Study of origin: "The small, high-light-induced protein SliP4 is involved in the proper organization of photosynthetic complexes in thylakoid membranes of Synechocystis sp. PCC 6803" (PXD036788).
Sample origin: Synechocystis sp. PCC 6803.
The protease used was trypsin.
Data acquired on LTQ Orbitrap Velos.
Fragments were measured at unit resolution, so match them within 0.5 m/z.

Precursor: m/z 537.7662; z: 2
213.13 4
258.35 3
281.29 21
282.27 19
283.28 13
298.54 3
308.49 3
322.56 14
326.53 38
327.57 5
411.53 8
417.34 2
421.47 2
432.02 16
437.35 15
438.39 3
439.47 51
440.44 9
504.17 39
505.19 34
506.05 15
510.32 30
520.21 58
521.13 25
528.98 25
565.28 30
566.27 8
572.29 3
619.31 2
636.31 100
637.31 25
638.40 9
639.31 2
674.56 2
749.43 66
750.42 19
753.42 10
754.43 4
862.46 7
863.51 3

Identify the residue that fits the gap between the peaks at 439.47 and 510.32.
It works out to 70.85, which fits alanine (A) (residue mass 71.04).

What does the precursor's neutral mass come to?
M = (m/z − 1.00728) × 2 = 1073.518 Da.

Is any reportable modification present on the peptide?
Yes. Reportable: oxidation on M8.

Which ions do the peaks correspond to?
| m/z | ion |
|---|---|
| 213.13 | b2 |
| 432.02 | y7^2 |
| 437.35 | y3 |
| 438.39 | y3 M+1 |
| 439.47 | b4 |
| 440.44 | b4 M+1 |
| 510.32 | b5 |
| 528.98 | parent-H2O^2 |
| 565.28 | y4 |
| 566.27 | y4 M+1 |
| 619.31 | y5-NH3 |
| 636.31 | y5 |
| 637.31 | y5 M+1 |
| 749.43 | y6 |
| 750.42 | y6 M+1 |
| 753.42 | b7 |
| 754.43 | b7 M+1 |
| 862.46 | y7 |
| 863.51 | y7 M+1 |

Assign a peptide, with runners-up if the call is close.
- DPILAQDM[Oxidation]R (prob. 99%)